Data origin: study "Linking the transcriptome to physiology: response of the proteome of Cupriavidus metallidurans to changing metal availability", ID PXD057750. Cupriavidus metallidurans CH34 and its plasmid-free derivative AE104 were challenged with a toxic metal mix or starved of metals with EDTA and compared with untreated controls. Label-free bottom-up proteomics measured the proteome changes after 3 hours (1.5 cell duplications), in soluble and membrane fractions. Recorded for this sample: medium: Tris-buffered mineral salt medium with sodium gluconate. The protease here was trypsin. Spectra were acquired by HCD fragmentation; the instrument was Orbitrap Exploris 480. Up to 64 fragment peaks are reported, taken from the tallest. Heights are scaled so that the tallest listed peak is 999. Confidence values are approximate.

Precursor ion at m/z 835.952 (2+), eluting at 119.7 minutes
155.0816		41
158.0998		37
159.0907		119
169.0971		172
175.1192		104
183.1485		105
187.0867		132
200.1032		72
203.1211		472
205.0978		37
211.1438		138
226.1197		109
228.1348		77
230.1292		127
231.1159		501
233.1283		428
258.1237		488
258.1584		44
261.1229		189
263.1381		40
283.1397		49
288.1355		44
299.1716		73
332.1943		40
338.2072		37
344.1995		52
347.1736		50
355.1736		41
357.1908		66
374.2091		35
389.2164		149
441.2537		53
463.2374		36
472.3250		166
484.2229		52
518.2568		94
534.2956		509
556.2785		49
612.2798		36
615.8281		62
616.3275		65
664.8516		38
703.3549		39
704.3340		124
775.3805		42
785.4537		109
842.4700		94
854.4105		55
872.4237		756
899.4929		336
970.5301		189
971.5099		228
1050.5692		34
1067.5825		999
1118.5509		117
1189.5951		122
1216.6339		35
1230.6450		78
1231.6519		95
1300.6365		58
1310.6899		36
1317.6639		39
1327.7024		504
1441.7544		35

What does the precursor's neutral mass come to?
1669.889 Da, from (m/z − 1.00728) × 2.

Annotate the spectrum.
155.08 int(GP); 169.10 int(PA); 175.12 y1; 183.15 int(LP-CO); 203.12 a2; 211.14 int(LP); 226.12 int(PAG); 231.12 b2; 233.13 int(PY-CO); 261.12 int(PY); 283.14 int(PAGG); 344.20 b3; 374.21 int(LPY); 441.25 b4; 472.33 y4; 534.30 y11^2+; 615.83 y12^2+; 616.33 y12^2+ iso1; 785.45 y7; 842.47 y8; 899.49 y9; 970.53 y10; 1067.58 y11; 1230.65 y12; 1231.65 y12 iso1; 1327.70 y13

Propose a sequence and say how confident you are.
MVLPYPAGGPTDLLAR
Match probability: 99%
Lower-ranked matches: none

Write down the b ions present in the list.
b2, b3 and b4.

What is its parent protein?
Extra-cytoplasmic solute receptor (bugT, Q1LDR1), residues 24 to 39.